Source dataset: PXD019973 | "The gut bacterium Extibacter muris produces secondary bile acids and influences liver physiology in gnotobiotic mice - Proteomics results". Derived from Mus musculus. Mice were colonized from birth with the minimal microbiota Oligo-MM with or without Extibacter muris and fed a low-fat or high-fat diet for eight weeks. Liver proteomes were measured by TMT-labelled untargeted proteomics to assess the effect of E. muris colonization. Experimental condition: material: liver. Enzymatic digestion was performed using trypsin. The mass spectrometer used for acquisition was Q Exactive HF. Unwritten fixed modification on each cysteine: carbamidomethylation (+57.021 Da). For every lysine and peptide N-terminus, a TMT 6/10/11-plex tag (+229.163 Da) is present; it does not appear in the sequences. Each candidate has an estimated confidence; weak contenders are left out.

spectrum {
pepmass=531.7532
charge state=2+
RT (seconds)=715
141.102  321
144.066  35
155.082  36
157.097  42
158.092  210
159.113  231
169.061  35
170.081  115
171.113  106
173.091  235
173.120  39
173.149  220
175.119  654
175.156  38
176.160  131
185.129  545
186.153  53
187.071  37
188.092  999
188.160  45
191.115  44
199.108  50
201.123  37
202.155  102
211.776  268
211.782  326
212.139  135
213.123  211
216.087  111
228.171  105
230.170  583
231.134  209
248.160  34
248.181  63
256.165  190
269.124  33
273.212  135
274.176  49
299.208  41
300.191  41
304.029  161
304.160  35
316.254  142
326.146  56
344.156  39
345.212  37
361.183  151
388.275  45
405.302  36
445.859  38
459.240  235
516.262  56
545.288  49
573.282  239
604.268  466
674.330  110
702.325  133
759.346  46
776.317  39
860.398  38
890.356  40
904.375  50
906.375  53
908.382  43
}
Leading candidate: GGDGGEGER
Match confidence: 99%
PTMs: only the fixed ones | Theoretical neutral mass: 1061.4941 Da | Error: -2.1 ppm | Matched intensity: 33% | Bonds covered: 7 of 8 | Neutral mass: 1061.492 Da | Residues the ladder does not order: G2-D3
Peaks accounted for: y1 = 175.119; y2 = 304.160; y3 = 361.183; y6 = 604.268; y8 = 776.317; b3 = 459.240; b4 = 516.262; b5 = 573.282; b6 = 702.325; b7 = 759.346; y1-NH3 = 158.092; y3-NH3 = 344.156; a5 = 545.288; a6 = 674.330; intact tag = 230.170